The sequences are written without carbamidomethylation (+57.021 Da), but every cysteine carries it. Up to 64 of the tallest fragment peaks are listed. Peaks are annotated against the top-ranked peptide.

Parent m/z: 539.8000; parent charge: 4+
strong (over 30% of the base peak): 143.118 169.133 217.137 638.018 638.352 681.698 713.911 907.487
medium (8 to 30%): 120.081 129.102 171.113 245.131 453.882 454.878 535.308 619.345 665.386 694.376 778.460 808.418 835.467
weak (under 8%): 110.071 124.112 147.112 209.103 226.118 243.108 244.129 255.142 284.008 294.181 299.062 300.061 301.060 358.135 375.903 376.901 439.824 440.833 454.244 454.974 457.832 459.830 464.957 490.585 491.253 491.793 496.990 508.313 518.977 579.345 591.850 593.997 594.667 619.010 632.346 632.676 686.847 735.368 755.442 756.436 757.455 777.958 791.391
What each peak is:
638.352,y18+++ isotope
638.018,y18+++
713.911,y13++
217.137,a2
681.698,y19+++
535.308,y10++
778.460,y14++ isotope
120.081,imm(F)
835.467,y15++
665.386,y12++
619.345,y17+++ isotope
245.131,b2
777.958,y14++
358.135,int(GGQD)
755.442,y7
591.850,y11++
619.010,y17+++
255.142,y2-NH3
518.977,y14+++
491.793,y9++
243.108,int(GGQ)
Plausible peptides: {"LMGGQDKPFLSARPSTVVPR": 0.90}
Mods: none; Precursor mass error: +6.3 ppm; Intensity explained: 53%; Protein: Killer cell immunoglobulin-like receptor 3DL2 (KIR3DL2, P43630); Residues: 22-41; Taxon: Homo sapiens; Precursor neutral mass: 2155.171 Da; Order taken from the database: G4-Q5, A12-R13, P14-R20

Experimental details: The sample derives from Homo sapiens. Fragment ions were generated by HCD.